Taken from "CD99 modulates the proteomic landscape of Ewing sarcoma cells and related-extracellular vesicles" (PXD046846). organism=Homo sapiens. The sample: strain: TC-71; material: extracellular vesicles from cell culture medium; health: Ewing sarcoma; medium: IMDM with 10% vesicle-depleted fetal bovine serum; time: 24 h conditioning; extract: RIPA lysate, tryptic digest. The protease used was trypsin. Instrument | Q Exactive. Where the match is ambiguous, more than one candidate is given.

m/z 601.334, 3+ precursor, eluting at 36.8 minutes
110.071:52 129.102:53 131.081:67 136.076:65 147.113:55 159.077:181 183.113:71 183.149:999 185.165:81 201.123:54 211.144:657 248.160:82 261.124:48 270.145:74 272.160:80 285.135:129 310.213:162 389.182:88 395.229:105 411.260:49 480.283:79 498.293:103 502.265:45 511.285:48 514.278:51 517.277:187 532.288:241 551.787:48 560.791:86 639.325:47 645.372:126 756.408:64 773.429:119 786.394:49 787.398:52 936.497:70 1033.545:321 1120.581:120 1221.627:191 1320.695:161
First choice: TGIPIVTSPYQIHFTK - 99%
Molecular formula: C85H132N20O23
Theoretical neutral mass: 1800.9774 Da
Matched intensity: 94%
Bonds covered: 13 of 15
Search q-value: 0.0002
Precursor neutral mass: 1800.980 Da
Order not shown by the fragments: T1-G2, P4-I5
Ions assigned:
  183.149 internal-IP-28
  211.144 internal-IP
  1033.545 y8
  532.288 y4
  1221.627 y10
  517.277 y8^2+
  159.077 b2
  310.213 internal-PIV
  1320.695 y11
  285.135 internal-HF
  645.372 y5
  1120.581 y9
  773.429 y6
  395.229 y3
  498.293 internal-PIVTS
  389.182 internal-PYQ
  560.791 y9^2+
  248.160 y2
  272.160 b3
  183.113 internal-VT-18
  936.497 y7
  131.081 a2
  136.076 Y immonium
  756.408 y6-17
  147.113 y1
  201.123 internal-VT
  129.102 y1-18
  110.071 H immonium
  514.278 y4-18
  411.260 internal-PIVT
  786.394 internal-PYQIHF
  261.124 internal-PY
  551.787 y9-18^2+
  639.325 internal-PYQIH
  502.265 internal-PYQI